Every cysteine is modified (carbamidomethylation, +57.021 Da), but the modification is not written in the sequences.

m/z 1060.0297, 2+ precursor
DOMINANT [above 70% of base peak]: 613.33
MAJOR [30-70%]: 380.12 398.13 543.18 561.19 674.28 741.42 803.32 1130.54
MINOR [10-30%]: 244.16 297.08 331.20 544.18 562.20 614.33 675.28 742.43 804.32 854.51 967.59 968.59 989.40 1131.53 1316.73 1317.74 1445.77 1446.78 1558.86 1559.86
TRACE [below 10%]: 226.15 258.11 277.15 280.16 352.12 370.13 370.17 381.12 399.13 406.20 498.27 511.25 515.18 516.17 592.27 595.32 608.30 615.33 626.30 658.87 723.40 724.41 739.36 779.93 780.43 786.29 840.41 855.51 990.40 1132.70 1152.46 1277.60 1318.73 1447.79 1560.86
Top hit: unassigned

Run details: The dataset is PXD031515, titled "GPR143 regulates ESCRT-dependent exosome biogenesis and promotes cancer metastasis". Organism: Homo sapiens. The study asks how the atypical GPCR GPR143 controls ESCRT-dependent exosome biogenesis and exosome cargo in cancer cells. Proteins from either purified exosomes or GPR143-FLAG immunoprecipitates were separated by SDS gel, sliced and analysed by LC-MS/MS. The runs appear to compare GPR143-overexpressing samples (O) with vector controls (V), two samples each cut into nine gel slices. Data were collected on Q Exactive. Fragment masses are of low resolution, good to about 0.5 m/z.